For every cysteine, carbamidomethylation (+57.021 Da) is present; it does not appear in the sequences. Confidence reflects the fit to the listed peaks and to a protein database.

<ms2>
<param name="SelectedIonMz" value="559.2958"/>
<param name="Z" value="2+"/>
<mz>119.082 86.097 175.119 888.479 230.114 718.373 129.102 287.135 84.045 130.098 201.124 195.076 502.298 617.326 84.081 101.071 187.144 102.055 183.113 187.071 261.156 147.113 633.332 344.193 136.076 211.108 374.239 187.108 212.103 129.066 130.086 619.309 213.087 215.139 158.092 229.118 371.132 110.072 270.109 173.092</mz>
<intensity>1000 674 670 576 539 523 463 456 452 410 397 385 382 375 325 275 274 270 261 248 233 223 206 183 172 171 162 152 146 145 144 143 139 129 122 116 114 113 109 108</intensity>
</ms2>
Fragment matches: 147.11 [y1 +K] | 261.16 [y2 +N] | 374.24 [y3 +L] | 502.30 [y5 +GA] | 617.33 [y6 +N[+0.9840]] | 718.37 [y7 +T] | 888.48 [y9 +GL] | 230.11 [b2 +TQ] | 287.14 [b3 +G] | 129.10 [y1-H2O] | 130.09 [y1-NH3] | 212.10 [b2-H2O] | 213.09 [b2-NH3] | 270.11 [b3-NH3] | 84.05 [immonium Q-NH3] | 84.08 [immonium K-NH3] | 86.10 [immonium L/I] | 101.07 [immonium Q]
ID: TQGLTN[+0.9840]GALNK (confidence 99%)
Mods: deamidation on N6 | Molecular formula: C46H80N14O18 | Error: -0.4 ppm | Explained intensity: 52% | Protein: Filamin A-interacting protein 1-like (Filip1l, Q6P6L0) | Location: 1090-1100 | Observed mass: 1116.577 Da

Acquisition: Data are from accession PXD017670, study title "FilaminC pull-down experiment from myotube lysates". Species listed for the study: Homo sapiens and Mus musculus. Digestion: trypsin. Acquisition was done on Q Exactive. Fragment m/z values are singly charged equivalents where a charge could be assigned, and as recorded otherwise.